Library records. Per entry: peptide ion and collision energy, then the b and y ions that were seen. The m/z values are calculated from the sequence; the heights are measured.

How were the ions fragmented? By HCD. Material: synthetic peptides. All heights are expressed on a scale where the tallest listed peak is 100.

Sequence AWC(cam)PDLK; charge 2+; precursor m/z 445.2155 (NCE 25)
147.113 <3.0> y1
258.124 <42.0> b2
260.197 <21.0> y2
316.657 <3.0> y5^2
375.224 <5.0> y3
409.697 <16.0> y6^2
418.154 <10.0> b3
472.277 <32.0> y4
632.307 <100.0> y5
818.387 <5.0> y6

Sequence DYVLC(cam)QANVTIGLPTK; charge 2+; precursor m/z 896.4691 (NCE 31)
147.113 <9.0> y1
248.160 <8.0> y2
279.098 <100.0> b2
345.213 <90.0> y3
378.166 <62.0> b3
458.297 <10.0> y4
491.250 <7.0> b4
515.319 <36.0> y5
628.403 <15.0> y6
729.451 <29.0> y7
828.519 <9.0> y8
850.376 <5.0> b7
942.562 <19.0> y9
1013.599 <25.0> y10
1063.488 <5.0> b9
1141.658 <14.0> y11
1301.688 <30.0> y12
1414.772 <21.0> y13

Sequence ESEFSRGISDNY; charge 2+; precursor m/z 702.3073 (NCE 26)
182.081 <40.0> y1
217.082 <19.0> b2
296.124 <37.0> y2
346.124 <15.0> b3
411.151 <9.0> y3
498.183 <18.0> y4
554.749 <6.0> b10^2
611.770 <15.0> b11^2
736.326 <14.0> b6
793.348 <9.0> b7
824.390 <6.0> y7
906.432 <100.0> b8
911.422 <46.0> y8
993.464 <27.0> b9
1058.490 <48.0> y9
1108.491 <56.0> b10
1187.533 <38.0> y10
1222.533 <28.0> b11

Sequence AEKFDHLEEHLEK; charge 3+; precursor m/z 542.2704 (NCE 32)
147.113 <100.0> y1
201.087 <41.4> b2
263.653 <3.4> y4^2
276.155 <58.6> y2
364.672 <27.6> b6^2
389.239 <44.8> y3
421.214 <6.9> b7^2
449.237 <13.8> y7^2
476.250 <10.3> b4
485.735 <3.4> b8^2
517.767 <34.5> y8^2
526.298 <17.2> y4
550.256 <6.9> b9^2
575.280 <27.6> y9^2
591.277 <10.3> b5
618.786 <48.3> b10^2
648.815 <62.1> y10^2
655.341 <24.1> y5
675.328 <24.1> b11^2
712.862 <86.2> y11^2
728.336 <34.5> b6
739.849 <17.2> b12^2
777.383 <34.5> y12^2
784.384 <44.8> y6
841.420 <3.4> b7
897.468 <27.6> y7
970.463 <6.9> b8
1034.526 <10.3> y8
1099.505 <10.3> b9
1149.553 <13.8> y9

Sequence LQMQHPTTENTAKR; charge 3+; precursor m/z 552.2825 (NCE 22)
175.119 <2.0> y1
242.150 <32.0> b2
295.174 <3.0> y5^2
373.190 <3.0> b3
374.251 <2.0> y3
475.299 <1.0> y4
501.249 <2.0> b4
509.270 <19.0> y9^2
533.753 <2.0> b9^2
577.799 <14.0> y10^2
589.342 <2.0> y5
590.774 <1.0> b10^2
638.308 <4.0> b5
641.298 <1.0> b11^2
641.829 <11.0> y11^2
707.349 <100.0> y12^2
771.378 <11.0> y13^2
1017.532 <3.0> y9

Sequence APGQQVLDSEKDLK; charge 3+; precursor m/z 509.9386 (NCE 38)
147.113 <75.0> y1
169.097 <23.0> b2
226.119 <13.0> b3
260.197 <100.0> y2
354.177 <14.0> b4
360.200 <4.0> y6^2
375.224 <22.0> y3
417.714 <3.0> y7^2
474.256 <5.0> y8^2
482.236 <27.0> b5
503.319 <27.0> y4
581.304 <18.0> b6
632.361 <13.0> y5
680.359 <6.0> y12^2
719.393 <43.0> y6
728.886 <3.0> y13^2
809.415 <3.0> b8
834.420 <66.0> y7
947.504 <48.0> y8
1046.573 <17.0> y9
1174.631 <6.0> y10

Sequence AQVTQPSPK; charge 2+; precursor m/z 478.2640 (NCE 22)
200.103 <80.0> b2
244.166 <12.0> y2
299.171 <22.0> b3
329.182 <2.0> y6^2
331.198 <2.0> y3
378.716 <2.0> y7^2
400.219 <5.0> b4
428.250 <27.0> y4
442.745 <6.0> y8^2
528.278 <8.0> b5
556.309 <5.0> y5
657.357 <54.0> y6
712.362 <4.0> b7
756.425 <100.0> y7

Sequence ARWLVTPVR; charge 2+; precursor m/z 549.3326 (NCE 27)
175.119 <100.0> y1
228.146 <29.0> b2
371.240 <6.0> y3
412.742 <4.0> b7^2
435.763 <5.0> y7^2
472.288 <14.0> y4
571.356 <20.0> y5
626.377 <11.0> b5
684.440 <13.0> y6
727.425 <26.0> b6
870.520 <41.0> y7
923.546 <63.0> b8

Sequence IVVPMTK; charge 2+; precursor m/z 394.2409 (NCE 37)
147.113 <38.0> y1
213.160 <40.0> b2
238.631 <7.0> y4^2
248.160 <92.0> y2
379.201 <27.0> y3
476.254 <100.0> y4
575.322 <25.0> y5
674.391 <4.0> y6

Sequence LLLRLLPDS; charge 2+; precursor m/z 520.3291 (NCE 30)
106.050 <9.0> y1
221.077 <3.0> y2
227.175 <12.0> b2
318.130 <68.0> y3
361.768 <2.0> b6^2
431.214 <4.0> y4
496.361 <7.0> b4
609.445 <15.0> b5
700.399 <5.0> y6
722.529 <100.0> b6
813.483 <35.0> y7
926.567 <7.0> y8
934.608 <16.0> b8

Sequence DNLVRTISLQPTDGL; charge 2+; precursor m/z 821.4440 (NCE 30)
132.102 <3.0> y1
189.123 <4.0> y2
230.077 <8.0> b2
304.150 <6.0> y3
343.161 <5.0> b3
405.198 <8.0> y4
502.251 <100.0> y5
598.331 <4.0> b5
619.349 <1.0> b11^2
630.309 <7.0> y6
699.378 <3.0> b6
812.462 <12.0> b7
899.495 <10.0> b8
1012.579 <25.0> b9
1140.637 <100.0> b10
1200.658 <3.0> y11
1299.727 <1.0> y12
1338.738 <3.0> b12

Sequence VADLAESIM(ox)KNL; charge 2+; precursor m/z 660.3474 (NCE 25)
171.113 <52.0> b2
246.145 <22.0> y2
286.140 <100.0> b3
374.240 <39.0> y3
399.224 <44.0> b4
461.239 <2.0> y8^2
470.261 <48.0> b5
517.781 <2.0> y9^2
521.275 <31.0> y4
537.779 <17.0> b10^2
575.295 <4.0> y10^2
594.800 <73.0> b11^2
599.304 <35.0> b6
610.813 <3.0> y11^2
634.359 <17.0> y5
686.336 <11.0> b7
721.391 <49.0> y6
799.420 <10.0> b8
850.434 <71.0> y7
921.471 <84.0> y8
946.455 <22.0> b9
1034.555 <16.0> y9
1074.550 <17.0> b10
1149.582 <41.0> y10
1188.593 <15.0> b11
1220.619 <11.0> y11

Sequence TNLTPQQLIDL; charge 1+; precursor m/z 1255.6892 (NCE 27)
329.182 <4.0> b3
430.230 <9.0> b4
655.341 <4.0> b6
783.400 <10.0> b7
826.467 <100.0> y7
896.484 <20.0> b8
927.515 <10.0> y8
1009.568 <15.0> b9
1124.595 <6.0> b10